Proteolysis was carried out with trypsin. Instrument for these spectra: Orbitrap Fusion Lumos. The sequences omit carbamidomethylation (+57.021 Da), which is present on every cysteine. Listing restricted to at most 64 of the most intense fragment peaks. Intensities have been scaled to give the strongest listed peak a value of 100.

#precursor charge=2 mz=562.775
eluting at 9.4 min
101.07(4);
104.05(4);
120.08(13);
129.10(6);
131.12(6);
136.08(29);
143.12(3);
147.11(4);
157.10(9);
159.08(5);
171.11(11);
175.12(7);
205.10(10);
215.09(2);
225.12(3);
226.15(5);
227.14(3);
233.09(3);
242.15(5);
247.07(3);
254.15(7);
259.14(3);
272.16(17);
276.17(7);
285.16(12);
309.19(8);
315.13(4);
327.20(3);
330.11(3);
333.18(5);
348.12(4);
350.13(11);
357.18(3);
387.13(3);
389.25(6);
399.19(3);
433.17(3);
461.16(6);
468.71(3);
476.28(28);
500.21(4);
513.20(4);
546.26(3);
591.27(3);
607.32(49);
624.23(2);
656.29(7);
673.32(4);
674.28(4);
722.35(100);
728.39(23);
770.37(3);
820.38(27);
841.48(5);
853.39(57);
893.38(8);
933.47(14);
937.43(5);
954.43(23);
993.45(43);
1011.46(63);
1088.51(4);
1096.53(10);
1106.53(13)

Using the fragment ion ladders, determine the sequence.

The precursor m/z of 562.775 at charge 2+ translates to a neutral mass of 1123.535 Da.

y-ion series, C-terminus onward, starting at 19.018 (water plus a proton):
y1 175.12: +156.10 = R
y2 276.17: +101.05 = T
y3 389.25: +113.08 = L/I
y4 476.28: +87.03 = S
y5 607.32: +131.04 = M
y6 722.35: +115.03 = D
y7 853.39: +131.04 = M
y8 954.43: +101.04 = T
y9 1011.46: +57.03 = G
From the last y ion to the whole peptide (MH+): 113.08 = L/I

Stepping through the b ions from the N-terminus, beginning from a proton (1.007):
b2 171.11: +170.10 = a gap that fits A + V, or G + L/I (order open)
b3 272.16: +101.05 = T

The match is the peptide LGTMDMSITR. Its calculated mass is 1123.537 Da. The mass differences alone cannot distinguish L from I.

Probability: 0.99
Fragment matches: [(175.12, "y1"), (276.17, "y2"), (389.25, "y3"), (476.28, "y4"), (607.32, "y5"), (722.35, "y6"), (853.39, "y7"), (954.43, "y8"), (1011.46, "y9"), (171.11, "b2"), (272.16, "b3"), (259.14, "y2-NH3"), (468.71, "y8-H2O^2"), (993.45, "y9-H2O"), (254.15, "b3-H2O"), (500.21, "b5-H2O"), (143.12, "a2"), (159.08, "internal-GT"), (205.10, "internal-TM-CO"), (215.09, "internal-TM-H2O"), (233.09, "internal-TM"), (247.07, "internal-MD"), (330.11, "internal-TMD-H2O"), (348.12, "internal-TMD"), (104.05, "M immonium")]